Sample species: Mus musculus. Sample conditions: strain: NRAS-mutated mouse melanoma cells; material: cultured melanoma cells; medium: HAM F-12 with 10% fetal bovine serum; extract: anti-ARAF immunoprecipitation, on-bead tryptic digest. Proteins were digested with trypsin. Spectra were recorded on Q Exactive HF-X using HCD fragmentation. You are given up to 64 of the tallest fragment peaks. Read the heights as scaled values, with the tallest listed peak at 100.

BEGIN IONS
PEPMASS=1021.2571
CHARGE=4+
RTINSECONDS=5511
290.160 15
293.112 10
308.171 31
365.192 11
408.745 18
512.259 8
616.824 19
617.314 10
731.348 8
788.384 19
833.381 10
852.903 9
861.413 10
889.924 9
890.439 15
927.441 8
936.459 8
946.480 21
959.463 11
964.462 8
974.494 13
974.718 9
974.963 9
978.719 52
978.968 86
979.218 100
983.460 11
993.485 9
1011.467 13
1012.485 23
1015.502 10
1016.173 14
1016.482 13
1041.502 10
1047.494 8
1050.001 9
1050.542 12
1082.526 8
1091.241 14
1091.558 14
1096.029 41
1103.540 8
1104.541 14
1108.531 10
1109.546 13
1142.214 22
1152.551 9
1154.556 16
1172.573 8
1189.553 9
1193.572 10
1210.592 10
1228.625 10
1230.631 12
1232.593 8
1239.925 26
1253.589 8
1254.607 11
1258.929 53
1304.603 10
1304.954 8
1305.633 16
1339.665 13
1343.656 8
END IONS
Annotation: {"408.745": "y6++", "616.824": "y10++", "788.384": "y13++ +PMD", "852.903": "y14++ +E", "1047.494": "y17++ +FLE", "1096.029": "y18++ +P", "1152.551": "y19++ +L", "1239.925": "y31+++", "1258.929": "y32+++ +G", "978.719": "y33++++ +H", "308.171": "b3 +AVH", "365.192": "b4 +G", "512.259": "b5 +F", "833.381": "b15++", "889.924": "b16++ +L", "946.480": "b17++ +L", "731.348": "y12-NH3++", "290.160": "b3-H2O", "978.968": "y33++++ M+1", "979.218": "y33++++ M+2"}
Rank 1: AVHGFFTSNNATRDFLLPFLEEPMDTEADLQFRPR, fairly confident
Formula: C184H273N49O55S | Calculated mass: 4080.9792 Da | Precursor error: +4.9 ppm | Explained intensity: 53% | Backbone bonds with an ion: 12 of 34 | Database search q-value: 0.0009 | Species: Mus musculus | Measured neutral mass: 4080.999 Da